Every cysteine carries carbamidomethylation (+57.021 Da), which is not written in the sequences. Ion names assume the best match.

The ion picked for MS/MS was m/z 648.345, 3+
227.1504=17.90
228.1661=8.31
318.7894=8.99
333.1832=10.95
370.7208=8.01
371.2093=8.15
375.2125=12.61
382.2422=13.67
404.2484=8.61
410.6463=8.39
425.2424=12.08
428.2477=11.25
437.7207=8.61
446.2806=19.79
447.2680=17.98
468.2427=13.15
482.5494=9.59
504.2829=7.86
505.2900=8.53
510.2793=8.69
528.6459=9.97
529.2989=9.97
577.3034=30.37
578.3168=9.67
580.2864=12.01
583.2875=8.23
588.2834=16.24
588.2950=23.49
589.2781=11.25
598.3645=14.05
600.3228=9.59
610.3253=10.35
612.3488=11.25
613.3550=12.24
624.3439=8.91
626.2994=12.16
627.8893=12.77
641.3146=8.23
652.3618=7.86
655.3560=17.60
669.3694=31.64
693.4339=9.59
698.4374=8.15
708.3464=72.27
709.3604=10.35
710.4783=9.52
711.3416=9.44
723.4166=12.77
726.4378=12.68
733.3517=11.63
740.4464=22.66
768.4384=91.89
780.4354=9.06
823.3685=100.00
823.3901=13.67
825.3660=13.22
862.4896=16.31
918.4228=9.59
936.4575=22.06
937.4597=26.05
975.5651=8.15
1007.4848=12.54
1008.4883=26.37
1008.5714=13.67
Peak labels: {"333.1832": "y3", "382.2422": "b3", "468.2427": "int(PAALD)", "504.2829": "b10++", "577.3034": "y5", "588.2950": "y11++", "612.3488": "b5", "655.3560": "int(PK(carb)MVGV)", "669.3694": "b6", "708.3464": "y6", "740.4464": "a7", "768.4384": "b7", "823.3685": "y7", "936.4575": "y8", "937.4597": "y8 M+1", "1007.4848": "y9"}
Putative IDs:
  LPK(carb)MVGVPAALDMMLTGR	possible
  (carb)-LPKMVGVPAALDMMLTGR	possible
Neutral mass: 1942.013 Da

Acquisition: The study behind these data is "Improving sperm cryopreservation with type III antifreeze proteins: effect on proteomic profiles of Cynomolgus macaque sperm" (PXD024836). The sample: organism: Macaca fascicularis; material: sperm. Proteins were cut into peptides with trypsin. Analysis was carried out on timsTOF Pro.